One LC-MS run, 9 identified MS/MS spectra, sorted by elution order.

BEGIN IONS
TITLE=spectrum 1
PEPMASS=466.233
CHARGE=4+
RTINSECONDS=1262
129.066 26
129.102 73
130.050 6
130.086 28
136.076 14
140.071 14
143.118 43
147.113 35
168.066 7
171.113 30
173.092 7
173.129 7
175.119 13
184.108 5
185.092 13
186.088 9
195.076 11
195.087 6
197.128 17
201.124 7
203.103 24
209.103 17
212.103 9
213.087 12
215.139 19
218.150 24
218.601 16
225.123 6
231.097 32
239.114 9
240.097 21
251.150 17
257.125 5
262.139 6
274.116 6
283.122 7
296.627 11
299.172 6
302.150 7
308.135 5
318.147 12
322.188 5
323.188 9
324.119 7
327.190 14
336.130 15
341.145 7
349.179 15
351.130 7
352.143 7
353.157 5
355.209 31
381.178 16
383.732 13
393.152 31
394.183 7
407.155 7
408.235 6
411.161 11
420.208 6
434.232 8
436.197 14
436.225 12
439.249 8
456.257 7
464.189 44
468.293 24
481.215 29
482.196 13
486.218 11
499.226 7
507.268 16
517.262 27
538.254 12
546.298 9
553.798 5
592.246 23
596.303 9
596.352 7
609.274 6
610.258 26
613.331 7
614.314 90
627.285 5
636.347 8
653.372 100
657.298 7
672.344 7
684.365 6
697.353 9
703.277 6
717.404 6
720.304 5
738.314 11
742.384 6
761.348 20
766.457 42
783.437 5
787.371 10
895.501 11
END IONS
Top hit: ESHGAQQQTEIGQLHAK, probability 99%
What each peak is: y_1-H2O = 129.102 | y_1-NH3 = 130.086 | y_1 = 147.113 | y_2-NH3 = 201.124 | y_2 = 218.150 | internal GAQ = 257.125 | b_6-H2O^2 = 296.627 | y_8^3 = 299.172 | internal LHA = 322.188 | y_6^2 = 327.190 | b_3-H2O = 336.130 | internal SHGA = 353.157 | y_3 = 355.209 | y_7^2 = 383.732 | b_4-H2O = 393.152 | internal HGAQ = 394.183 | b_4 = 411.161 | y_8-H2O^2 = 439.249 | b_5-H2O = 464.189 | y_4 = 468.293 | b_5 = 482.196 | y_10-H2O^2 = 553.798 | b_6-H2O = 592.246 | y_5 = 596.352 | b_6 = 610.258 | y_6-NH3 = 636.347 | y_6 = 653.372 | b_7-H2O = 720.304 | b_7 = 738.314 | y_7 = 766.457 | y_8 = 895.501

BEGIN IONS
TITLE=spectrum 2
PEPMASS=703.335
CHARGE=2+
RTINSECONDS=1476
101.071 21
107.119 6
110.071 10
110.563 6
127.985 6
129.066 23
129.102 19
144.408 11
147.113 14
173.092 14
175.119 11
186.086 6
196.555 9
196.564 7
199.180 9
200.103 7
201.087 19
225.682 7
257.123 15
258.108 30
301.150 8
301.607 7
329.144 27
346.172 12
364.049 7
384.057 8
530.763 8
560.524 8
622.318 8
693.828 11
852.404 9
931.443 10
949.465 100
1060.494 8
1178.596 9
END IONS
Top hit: AEGAQPTEATATMK, probability 99%
What each peak is: Imm-Q = 101.071 | internal GA = 129.066 | y_1-H2O = 129.102 | y_1 = 147.113 | a_2 = 173.092 | internal AQ = 200.103 | b_2 = 201.087 | internal GAQ = 257.123 | b_3 = 258.108 | a_4 = 301.150 | b_4 = 329.144 | y_6 = 622.318 | y_8 = 852.404 | y_9 = 949.465 | y_10-NH3 = 1060.494

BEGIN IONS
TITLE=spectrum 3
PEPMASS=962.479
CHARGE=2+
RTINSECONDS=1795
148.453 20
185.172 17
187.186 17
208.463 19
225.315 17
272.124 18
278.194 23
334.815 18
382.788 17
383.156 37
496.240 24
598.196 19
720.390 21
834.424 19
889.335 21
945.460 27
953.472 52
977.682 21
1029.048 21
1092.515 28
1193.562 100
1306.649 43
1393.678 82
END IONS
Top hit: QTSTLSLTEENTETNKK, probability 90%
What each peak is: y_6 = 720.390 | y_7 = 834.424 | y_8-H2O = 945.460 | prec-H2O^2 = 953.472 | y_9 = 1092.515 | y_10 = 1193.562 | y_11 = 1306.649 | y_12 = 1393.678

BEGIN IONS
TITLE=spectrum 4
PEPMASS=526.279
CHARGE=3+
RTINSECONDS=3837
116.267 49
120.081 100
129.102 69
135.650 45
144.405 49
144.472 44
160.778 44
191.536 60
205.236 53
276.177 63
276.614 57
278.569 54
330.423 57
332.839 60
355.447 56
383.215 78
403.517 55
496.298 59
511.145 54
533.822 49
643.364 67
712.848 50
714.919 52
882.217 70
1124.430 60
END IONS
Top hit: YREEAVSVFLAHR, probability 90%
What each peak is: Imm-F = 120.081 | y_3 = 383.215 | y_4 = 496.298 | y_5 = 643.364

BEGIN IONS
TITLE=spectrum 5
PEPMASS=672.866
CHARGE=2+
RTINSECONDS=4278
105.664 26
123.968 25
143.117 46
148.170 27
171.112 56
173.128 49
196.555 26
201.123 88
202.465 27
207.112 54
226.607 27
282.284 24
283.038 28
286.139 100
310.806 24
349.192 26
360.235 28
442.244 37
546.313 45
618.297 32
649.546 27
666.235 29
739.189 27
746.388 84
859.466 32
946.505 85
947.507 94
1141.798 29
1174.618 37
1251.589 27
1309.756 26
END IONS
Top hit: VADISLAEWGRK, probability 99%
What each peak is: a_2 = 143.117 | b_2 = 171.112 | b_3 = 286.139 | y_3 = 360.235 | y_4 = 546.313 | y_6 = 746.388 | y_8 = 946.505 | y_8 M+1 = 947.507 | y_10 = 1174.618

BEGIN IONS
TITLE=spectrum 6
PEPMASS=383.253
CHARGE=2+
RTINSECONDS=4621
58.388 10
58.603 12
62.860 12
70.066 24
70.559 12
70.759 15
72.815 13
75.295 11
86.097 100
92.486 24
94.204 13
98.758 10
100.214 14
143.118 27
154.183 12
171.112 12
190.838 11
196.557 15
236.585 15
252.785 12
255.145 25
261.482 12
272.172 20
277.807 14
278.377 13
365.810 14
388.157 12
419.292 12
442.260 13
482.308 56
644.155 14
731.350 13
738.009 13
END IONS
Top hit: GLLPLPR, probability 95%
What each peak is: Imm-P = 70.066 | Imm-L/I = 86.097 | a_2 = 143.118 | b_2 = 171.112 | y_2-NH3 = 255.145 | y_2 = 272.172 | y_4 = 482.308

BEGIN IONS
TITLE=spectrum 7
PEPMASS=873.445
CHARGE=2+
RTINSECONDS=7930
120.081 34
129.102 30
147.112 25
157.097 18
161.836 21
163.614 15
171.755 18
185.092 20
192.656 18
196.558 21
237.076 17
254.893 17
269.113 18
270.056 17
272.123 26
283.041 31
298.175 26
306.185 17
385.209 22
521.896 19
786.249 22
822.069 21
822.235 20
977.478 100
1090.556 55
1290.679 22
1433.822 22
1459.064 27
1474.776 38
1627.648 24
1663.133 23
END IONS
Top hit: GDVPSSLLSEATEELAK, probability 90%
What each peak is: y_1-H2O = 129.102 | y_1 = 147.112 | b_3 = 272.123 | internal PSSL = 385.209 | y_9 = 977.478 | y_10 = 1090.556 | y_12 = 1290.679 | y_14 = 1474.776

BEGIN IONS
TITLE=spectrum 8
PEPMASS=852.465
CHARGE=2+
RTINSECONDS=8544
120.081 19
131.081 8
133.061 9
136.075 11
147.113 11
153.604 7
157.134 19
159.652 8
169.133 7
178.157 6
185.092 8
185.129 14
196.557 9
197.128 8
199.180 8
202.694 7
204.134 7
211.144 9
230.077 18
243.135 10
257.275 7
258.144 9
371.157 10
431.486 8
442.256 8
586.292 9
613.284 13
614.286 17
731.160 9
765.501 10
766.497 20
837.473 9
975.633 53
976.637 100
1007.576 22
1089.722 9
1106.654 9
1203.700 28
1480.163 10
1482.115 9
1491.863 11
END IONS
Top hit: ALNDSPVGLATYILEK, probability 90%
What each peak is: Imm-Y = 136.075 | y_1 = 147.113 | a_2 = 157.134 | b_2 = 185.129 | y_2-H2O = 258.144 | y_7 = 837.473 | y_9 = 1007.576 | y_10 = 1106.654 | y_11 = 1203.700

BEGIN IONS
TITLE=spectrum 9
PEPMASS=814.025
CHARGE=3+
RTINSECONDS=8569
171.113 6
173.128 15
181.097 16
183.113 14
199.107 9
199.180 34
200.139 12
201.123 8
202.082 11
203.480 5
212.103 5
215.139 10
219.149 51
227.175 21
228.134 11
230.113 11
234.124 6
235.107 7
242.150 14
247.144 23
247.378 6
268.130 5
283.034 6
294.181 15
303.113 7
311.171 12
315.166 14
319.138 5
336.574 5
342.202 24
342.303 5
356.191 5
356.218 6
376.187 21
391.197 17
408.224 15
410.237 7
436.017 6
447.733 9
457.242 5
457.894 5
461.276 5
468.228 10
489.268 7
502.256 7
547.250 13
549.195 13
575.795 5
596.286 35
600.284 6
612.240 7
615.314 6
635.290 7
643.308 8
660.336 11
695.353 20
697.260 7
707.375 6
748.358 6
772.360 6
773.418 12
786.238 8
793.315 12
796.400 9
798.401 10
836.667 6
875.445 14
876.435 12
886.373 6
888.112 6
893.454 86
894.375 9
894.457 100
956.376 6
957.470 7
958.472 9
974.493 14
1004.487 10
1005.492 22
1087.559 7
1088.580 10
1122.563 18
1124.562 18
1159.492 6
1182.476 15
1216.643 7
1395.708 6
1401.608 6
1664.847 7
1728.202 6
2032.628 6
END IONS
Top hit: FVELLMWSDHPEYPFHDDY, probability 90%
What each peak is: a_2 = 219.149 | b_2 = 247.144 | b_3 = 376.187 | a_4 = 461.276 | b_4 = 489.268 | y_4 = 549.195 | y_6 = 793.315 | y_7 = 956.376 | y_9 = 1182.476
Probably co-isolated: LLDFGNLSNLQVTQPTVGMNFK [z=3] - b_2 = 227.175 | y_2 = 294.181 | b_3 = 342.202 | y_3 = 408.224 | y_5 = 596.286 | b_6 = 660.336 | y_6 = 695.353 | b_7 = 773.418 | y_7 = 796.400 | y_8 = 893.454 | b_9 = 974.493 | y_10 = 1122.563

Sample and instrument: The sample comes from Sparus aurata. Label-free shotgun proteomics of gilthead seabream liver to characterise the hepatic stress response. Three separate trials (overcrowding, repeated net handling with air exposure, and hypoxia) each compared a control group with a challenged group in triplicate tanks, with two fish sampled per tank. Experimental condition: material: liver; trial: overcrowding; time: 54 days. Protease: trypsin. Data were collected on Q Exactive.